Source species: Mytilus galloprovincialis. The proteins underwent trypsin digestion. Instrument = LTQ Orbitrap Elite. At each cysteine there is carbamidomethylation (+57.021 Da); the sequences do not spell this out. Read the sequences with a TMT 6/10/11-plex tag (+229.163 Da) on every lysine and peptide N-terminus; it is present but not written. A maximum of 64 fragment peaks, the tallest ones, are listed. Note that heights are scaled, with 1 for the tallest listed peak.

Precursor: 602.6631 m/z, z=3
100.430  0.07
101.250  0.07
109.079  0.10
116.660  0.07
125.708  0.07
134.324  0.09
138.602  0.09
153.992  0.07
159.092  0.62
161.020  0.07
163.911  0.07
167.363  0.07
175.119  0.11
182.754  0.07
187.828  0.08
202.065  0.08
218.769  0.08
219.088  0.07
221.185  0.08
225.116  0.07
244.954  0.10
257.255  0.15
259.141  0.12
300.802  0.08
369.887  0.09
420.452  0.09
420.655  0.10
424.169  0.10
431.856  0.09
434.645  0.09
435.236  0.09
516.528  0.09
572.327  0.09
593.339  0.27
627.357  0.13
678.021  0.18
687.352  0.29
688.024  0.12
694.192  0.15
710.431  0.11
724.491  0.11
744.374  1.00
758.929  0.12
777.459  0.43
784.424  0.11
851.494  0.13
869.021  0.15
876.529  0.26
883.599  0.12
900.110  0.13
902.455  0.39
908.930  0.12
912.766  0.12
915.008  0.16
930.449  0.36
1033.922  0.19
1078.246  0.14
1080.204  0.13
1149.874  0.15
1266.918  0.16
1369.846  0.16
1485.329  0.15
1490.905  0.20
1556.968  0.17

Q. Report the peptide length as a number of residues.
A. 14 residues.

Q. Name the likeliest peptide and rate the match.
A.
1. LDNDGWVALAVFTR: 0.99

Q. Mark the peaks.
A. 159.092 Imm-W, 175.119 y1+, 259.141 y2-NH3+, 572.327 b3+, 593.339 y5+, 687.352 b4+, 744.374 b5+, 777.459 y7+, 876.529 y8+, 902.455 a6+, 930.449 b6+